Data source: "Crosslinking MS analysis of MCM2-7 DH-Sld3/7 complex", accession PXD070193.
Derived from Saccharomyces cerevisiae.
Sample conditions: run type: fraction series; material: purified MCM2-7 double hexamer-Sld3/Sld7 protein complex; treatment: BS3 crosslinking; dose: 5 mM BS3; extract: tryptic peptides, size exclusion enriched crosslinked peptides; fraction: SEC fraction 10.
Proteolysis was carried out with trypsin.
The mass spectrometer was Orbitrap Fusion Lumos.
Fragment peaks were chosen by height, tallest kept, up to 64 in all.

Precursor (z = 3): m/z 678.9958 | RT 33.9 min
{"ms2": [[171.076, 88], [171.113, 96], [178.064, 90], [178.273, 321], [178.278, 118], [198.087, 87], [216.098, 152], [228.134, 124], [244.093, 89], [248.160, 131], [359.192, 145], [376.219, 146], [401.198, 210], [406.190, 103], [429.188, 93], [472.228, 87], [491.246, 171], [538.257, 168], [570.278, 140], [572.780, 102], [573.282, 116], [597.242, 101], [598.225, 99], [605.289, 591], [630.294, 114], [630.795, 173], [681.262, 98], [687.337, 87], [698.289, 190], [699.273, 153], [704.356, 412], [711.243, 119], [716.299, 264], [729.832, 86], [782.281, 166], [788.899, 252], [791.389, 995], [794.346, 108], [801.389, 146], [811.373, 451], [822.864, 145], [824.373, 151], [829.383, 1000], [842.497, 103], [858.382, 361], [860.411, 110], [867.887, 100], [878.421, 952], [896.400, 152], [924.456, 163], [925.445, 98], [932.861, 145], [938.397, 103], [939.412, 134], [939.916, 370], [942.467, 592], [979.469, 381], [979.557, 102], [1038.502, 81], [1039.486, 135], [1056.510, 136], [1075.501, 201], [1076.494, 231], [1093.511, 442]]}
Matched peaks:
int. NT-H2O	198.087
int. NT	216.098
int. LN	228.134
int. DQ	244.093
y2	248.160
y3-NH3	359.192
y3	376.219
b7-H2O++	406.190
b3	429.188
y4	491.246
y10-H2O++	538.257
b10-H2O++	570.278
b5-H2O	597.242
b5-NH3	598.225
y5	605.289
y6-NH3	687.337
b6-H2O	698.289
b6-NH3	699.273
y6	704.356
b6	716.299
y7	791.389
a7	801.389
b7-H2O	811.373
b7	829.383
y8-H2O	860.411
y8	878.421
b8-H2O	924.456
b8-NH3	925.445
b8	942.467
y9	979.469
b9-H2O	1038.502
b9-NH3	1039.486
b9	1056.510
y10-H2O	1075.501
y10-NH3	1076.494
y10	1093.511
Peptide call: QYHADTLLNTSSVNDQTK
Chance of being right: 99%
Modified residues: none; Formula: C85H135N25O33; Protein's organism: Saccharomyces cerevisiae; Stretches of unproven order: Q1-H3, A4-T6, T17-K18